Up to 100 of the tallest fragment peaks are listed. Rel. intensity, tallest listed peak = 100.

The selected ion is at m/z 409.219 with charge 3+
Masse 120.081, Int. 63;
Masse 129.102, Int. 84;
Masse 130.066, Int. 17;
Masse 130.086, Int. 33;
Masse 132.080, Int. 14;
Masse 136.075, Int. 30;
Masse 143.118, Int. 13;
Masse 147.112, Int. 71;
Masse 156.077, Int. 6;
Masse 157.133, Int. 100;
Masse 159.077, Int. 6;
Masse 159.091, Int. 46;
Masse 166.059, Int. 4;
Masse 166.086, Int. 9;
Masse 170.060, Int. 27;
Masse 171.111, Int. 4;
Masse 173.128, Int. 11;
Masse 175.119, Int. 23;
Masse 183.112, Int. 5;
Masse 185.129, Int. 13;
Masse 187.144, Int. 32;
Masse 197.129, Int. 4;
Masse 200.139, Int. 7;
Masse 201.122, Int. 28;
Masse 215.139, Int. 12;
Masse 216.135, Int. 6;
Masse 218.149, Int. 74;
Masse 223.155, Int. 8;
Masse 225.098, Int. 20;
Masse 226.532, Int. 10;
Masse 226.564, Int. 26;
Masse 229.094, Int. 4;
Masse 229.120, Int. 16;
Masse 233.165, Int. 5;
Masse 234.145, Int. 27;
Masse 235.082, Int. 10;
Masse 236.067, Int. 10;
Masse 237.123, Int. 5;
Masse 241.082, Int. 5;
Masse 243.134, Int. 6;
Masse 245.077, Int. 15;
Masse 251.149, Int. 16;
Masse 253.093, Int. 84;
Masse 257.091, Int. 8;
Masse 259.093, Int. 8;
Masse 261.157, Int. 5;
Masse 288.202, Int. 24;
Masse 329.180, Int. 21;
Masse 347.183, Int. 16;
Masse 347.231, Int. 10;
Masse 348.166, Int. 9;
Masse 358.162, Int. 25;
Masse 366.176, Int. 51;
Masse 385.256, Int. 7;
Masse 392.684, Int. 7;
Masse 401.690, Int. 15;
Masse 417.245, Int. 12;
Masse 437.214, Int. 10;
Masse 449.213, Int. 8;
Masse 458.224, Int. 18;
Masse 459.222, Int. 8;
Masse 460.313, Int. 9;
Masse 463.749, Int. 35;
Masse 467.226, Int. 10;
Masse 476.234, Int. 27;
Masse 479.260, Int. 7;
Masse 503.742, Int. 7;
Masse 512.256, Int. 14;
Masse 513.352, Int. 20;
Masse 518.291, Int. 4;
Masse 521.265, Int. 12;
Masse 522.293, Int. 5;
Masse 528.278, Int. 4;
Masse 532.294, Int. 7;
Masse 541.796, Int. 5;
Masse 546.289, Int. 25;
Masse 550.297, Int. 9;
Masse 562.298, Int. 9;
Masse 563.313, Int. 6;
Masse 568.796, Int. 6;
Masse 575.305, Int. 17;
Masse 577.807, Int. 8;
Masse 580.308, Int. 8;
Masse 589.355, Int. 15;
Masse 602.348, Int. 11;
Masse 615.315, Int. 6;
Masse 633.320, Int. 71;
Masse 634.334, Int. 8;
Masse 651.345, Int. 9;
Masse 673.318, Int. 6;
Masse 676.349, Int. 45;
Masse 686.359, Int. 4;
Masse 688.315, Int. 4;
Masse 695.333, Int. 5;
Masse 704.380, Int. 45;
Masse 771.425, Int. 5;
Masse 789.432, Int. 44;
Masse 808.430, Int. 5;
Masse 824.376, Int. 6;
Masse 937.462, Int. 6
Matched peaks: 147.112 -> y1+, 218.149 -> y2+, 476.234 -> y4+, 575.305 -> y5+, 676.349 -> y6+, 789.432 -> y7+, 463.749 -> y8++, 521.265 -> y9++, 577.807 -> y10++, 185.129 -> b2+, 437.214 -> b4+, 550.297 -> b5+, 651.345 -> b6+, 129.102 -> y1-H2O+, 130.086 -> y1-NH3+, 200.139 -> y2-H2O+, 201.122 -> y2-NH3+, 329.180 -> y3-H2O+, 458.224 -> y4-H2O+, 771.425 -> y7-H2O+, 512.256 -> y9-H2O++, 568.796 -> y10-H2O++, 532.294 -> b5-H2O+, 157.133 -> a2+, 366.176 -> LDH internal, 467.226 -> DHLT internal, 479.260 -> LDHL internal
Proposed peptide: ALDHLTVEEAK 0.50 or AIDHLTVEEAK 0.50
I/L variants: identical fragment masses.
Apparently also in the isolation window: IDEIISK/2 at m/z 409.24, with 229.120 -> b2+, 234.145 -> y2+, 347.231 -> y3+, 358.162 -> b3+, 460.313 -> y4+, 589.355 -> y5+, 704.380 -> y6+

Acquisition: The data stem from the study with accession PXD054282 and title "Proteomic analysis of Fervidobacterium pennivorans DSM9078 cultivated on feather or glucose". Organism: Fervidobacterium pennivorans DSM 9078. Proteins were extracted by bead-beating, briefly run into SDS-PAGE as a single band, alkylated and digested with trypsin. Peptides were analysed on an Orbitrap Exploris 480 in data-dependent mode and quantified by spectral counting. Digested with trypsin. Analysis was carried out on Orbitrap Exploris 480.